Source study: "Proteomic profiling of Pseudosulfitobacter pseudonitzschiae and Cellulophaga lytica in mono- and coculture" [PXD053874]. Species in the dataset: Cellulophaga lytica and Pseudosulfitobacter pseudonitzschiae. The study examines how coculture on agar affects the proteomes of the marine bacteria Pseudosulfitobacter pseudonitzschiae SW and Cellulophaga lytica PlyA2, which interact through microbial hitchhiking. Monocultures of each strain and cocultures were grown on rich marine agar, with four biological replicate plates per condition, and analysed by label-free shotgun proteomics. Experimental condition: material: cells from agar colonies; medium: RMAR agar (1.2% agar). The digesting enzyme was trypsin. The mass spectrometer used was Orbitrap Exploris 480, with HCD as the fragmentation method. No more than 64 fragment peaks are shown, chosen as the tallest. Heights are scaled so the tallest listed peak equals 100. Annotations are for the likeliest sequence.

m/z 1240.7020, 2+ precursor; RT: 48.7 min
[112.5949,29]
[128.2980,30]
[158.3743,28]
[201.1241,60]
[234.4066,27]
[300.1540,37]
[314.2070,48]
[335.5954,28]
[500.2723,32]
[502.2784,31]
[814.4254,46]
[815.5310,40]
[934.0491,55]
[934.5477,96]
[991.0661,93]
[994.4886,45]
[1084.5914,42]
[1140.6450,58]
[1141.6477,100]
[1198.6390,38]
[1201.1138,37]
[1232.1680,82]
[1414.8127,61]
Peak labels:
  934.55 y16++ isotope
  991.07 y17++
  1232.17 parent-NH3++
  1414.81 y12
  201.12 b2
  1140.65 y20++
  934.05 y16++
  314.21 b3
  815.53 y7
  300.15 int(LAD)
  500.27 b5
Best match: SILADNPELLEELEVKIKDAIK, fairly high, 90%
PTMs: none
Formula: C111H190N26O37
Matched intensity: 58%
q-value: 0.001
Protein: Protein RecA (recA, F0RHY0)
Residues: 329-350
Neutral mass: 2479.389 Da
Stretches of unproven order: S1-I2, A4-D5, P7-L10, E11-V15, K16-K22